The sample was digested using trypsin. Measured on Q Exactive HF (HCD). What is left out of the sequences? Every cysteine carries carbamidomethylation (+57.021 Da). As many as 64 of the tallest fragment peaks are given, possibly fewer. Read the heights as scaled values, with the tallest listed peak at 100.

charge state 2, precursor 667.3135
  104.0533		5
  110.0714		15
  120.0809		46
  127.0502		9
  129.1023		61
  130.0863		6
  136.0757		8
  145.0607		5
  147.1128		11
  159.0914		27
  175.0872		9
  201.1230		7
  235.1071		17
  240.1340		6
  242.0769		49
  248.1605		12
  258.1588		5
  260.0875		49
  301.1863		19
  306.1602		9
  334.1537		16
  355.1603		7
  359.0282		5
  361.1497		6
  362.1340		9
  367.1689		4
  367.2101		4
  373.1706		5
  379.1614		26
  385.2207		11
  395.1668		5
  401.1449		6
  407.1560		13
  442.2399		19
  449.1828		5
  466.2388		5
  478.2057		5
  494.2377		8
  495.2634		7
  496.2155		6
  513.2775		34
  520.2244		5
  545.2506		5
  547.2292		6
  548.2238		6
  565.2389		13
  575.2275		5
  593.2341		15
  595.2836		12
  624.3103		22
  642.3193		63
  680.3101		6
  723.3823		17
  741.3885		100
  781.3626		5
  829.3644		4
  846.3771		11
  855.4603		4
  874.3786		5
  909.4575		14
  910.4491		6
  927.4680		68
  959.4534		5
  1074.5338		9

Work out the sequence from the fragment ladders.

Neutral mass 1332.612 Da (precursor m/z 667.3135, 2+).

y series, C-terminal residue first, counted from water plus a proton (19.018):
y1 147.1128: +128.0950 = K
y2 248.1605: +101.0477 = T
y3 385.2207: +137.0602 = H
y4 442.2399: +57.0192 = G
y5 513.2775: +71.0376 = A
y6 642.3193: +129.0418 = E
y7 741.3885: +99.0692 = V
y8 927.4680: +186.0795 = W
y9 1074.5338: +147.0658 = F
From the final y ion to the full peptide (MH+): 259.09 = a gap that could be C(+57.02) + V, or M + Q

Series: b; read from: N-terminus; start: a proton (1.007):
b2 145.0607: +144.0534 = a gap that could be G + S
b3 260.0875: +115.0268 = D
b4 407.1560: +147.0685 = F
b5 593.2341: +186.0781 = W

From these steps alone: [144.0534]DFWVEAGHTK.

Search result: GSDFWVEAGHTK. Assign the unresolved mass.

144.0534: GS, 144.053 by calculation
The peptide's calculated mass is 1332.610 Da.

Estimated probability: 0.99
Interpreted peaks:
mz,ion
110.0714,imm(H)
120.0809,imm(F)
127.0502,b2-H2O
129.1023,y1-H2O
130.0863,y1-NH3
145.0607,b2
147.1128,y1
159.0914,imm(W)
242.0769,b3-H2O
248.1605,y2
260.0875,b3
306.1602,int(FW-CO)
334.1537,int(FW)
367.2101,y3-H2O
379.1614,a4
385.2207,y3
395.1668,int(EAGH)
407.1560,b4
442.2399,y4
449.1828,int(DFW)
495.2634,y5-H2O
513.2775,y5
565.2389,a5
575.2275,b5-H2O
593.2341,b5
595.2836,y10^2
624.3103,y6-H2O
642.3193,y6
723.3823,y7-H2O
741.3885,y7
874.3786,b8-H2O
909.4575,y8-H2O
910.4491,y8-NH3
927.4680,y8
1074.5338,y9